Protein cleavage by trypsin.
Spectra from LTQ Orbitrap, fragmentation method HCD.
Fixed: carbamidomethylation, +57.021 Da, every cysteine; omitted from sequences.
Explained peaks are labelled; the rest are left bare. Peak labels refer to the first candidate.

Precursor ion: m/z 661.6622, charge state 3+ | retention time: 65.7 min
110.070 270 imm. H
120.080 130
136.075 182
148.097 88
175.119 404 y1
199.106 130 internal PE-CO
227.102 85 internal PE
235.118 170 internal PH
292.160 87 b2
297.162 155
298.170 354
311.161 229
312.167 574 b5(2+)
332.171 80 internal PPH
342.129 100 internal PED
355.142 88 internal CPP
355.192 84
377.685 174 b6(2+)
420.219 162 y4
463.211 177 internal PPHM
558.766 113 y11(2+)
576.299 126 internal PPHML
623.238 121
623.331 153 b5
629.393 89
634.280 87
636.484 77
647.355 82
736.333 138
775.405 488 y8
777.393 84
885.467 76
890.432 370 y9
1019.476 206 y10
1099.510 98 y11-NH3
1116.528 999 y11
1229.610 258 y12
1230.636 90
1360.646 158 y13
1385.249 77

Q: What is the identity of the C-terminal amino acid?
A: Arginine, written R.

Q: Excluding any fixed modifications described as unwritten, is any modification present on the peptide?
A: Yes. Mods: a deuterated dimethyl label on the N-terminus.

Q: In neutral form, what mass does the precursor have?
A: Neutral mass: 1981.965 Da; formula: (m/z − 1.00728) × 3.

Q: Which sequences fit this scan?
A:
  (+32.06)-VCPPHMLPEDGANLSSAR (prob. 90%)

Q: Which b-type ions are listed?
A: b2, b5 and b6.

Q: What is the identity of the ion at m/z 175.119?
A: The annotation at m/z 175.119 is y1, which stands for the last residue (R), charge 1+.

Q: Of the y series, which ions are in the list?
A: y1, y4, y8, y9, y10, y11, y12 and y13.

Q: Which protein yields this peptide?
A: Mitochondrial fission factor (Mff, Q6PCP5), residues 157 to 174.